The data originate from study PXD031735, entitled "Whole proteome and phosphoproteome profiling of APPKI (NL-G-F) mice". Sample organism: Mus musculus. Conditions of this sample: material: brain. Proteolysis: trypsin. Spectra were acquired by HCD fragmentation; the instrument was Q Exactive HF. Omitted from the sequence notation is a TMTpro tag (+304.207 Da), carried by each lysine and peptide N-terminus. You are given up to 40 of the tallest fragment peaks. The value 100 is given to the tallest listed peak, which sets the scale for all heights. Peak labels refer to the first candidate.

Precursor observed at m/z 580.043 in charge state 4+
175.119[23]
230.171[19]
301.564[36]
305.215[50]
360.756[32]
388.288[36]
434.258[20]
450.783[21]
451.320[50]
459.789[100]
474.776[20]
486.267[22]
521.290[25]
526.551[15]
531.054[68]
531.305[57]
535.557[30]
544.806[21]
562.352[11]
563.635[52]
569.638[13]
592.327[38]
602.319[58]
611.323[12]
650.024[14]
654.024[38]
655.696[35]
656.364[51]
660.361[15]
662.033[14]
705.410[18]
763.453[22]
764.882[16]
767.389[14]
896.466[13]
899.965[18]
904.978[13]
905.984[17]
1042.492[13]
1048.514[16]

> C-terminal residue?
Lysine, written K.

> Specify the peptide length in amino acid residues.
Residue count: 14.

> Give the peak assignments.
y1: 451.320
y3++: 360.756
b1: 434.258
b2: 521.290
b3: 592.327
b4: 705.410
b6++: 474.776
y5-H3PO4++: 459.789
b8-H3PO4++: 544.806
b9-H3PO4++: 602.319
whole tag: 305.215

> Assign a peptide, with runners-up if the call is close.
{"ESALSRAS[Phospho]DES[Phospho]LRK": "90%", "ESALS[Phospho]RASDES[Phospho]LRK": "5%"}
Too few site-determining ions to place the modification firmly.

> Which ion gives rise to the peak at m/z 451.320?
It is y1 at m/z 451.320: the last residue (K), charge 1+.

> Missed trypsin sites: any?
2, C-terminal to R6 and R13.

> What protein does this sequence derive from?
Sodium-dependent phosphate transporter 2 (Slc20a2, Q80UP8), residues 249 to 262.

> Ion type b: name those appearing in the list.
b1, b2, b3, b4 and b6.